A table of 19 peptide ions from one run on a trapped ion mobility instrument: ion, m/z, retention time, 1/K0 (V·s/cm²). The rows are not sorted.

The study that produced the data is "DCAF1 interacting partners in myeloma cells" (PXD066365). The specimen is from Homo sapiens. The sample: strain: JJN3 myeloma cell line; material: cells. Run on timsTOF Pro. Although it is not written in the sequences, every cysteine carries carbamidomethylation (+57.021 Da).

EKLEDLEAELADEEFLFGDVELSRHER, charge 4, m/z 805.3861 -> 1/K0 0.966, RT 106.3 min
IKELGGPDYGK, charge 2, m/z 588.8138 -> 1/K0 0.856, RT 38.7 min
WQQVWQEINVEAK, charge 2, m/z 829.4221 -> 1/K0 1.030, RT 87.9 min
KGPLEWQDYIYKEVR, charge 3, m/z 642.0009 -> 1/K0 0.872, RT 84.6 min
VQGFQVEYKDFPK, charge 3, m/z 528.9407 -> 1/K0 0.840, RT 70.3 min
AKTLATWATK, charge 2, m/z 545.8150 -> 1/K0 0.854, RT 39.4 min
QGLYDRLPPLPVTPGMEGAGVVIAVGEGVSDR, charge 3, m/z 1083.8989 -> 1/K0 1.061, RT 107.4 min
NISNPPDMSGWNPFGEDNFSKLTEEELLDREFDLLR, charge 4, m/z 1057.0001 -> 1/K0 0.989, RT 112.4 min
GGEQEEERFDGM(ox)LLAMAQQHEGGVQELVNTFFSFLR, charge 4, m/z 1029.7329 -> 1/K0 1.144, RT 118.8 min
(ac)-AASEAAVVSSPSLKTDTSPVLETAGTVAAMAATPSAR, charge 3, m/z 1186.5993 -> 1/K0 1.403, RT 105.2 min
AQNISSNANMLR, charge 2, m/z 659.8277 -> 1/K0 0.938, RT 47.1 min
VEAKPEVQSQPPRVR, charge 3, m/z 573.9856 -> 1/K0 0.869, RT 37.4 min
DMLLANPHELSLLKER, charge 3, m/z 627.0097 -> 1/K0 0.901, RT 84.5 min
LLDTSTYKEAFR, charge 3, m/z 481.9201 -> 1/K0 0.759, RT 63.7 min
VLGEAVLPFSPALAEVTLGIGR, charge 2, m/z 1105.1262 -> 1/K0 1.228, RT 114.3 min
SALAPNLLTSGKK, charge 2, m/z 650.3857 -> 1/K0 0.972, RT 51.5 min
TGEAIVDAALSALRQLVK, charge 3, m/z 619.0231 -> 1/K0 0.930, RT 116.2 min
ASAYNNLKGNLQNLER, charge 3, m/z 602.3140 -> 1/K0 0.817, RT 63.3 min
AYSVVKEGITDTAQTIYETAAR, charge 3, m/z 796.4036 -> 1/K0 0.926, RT 92.4 min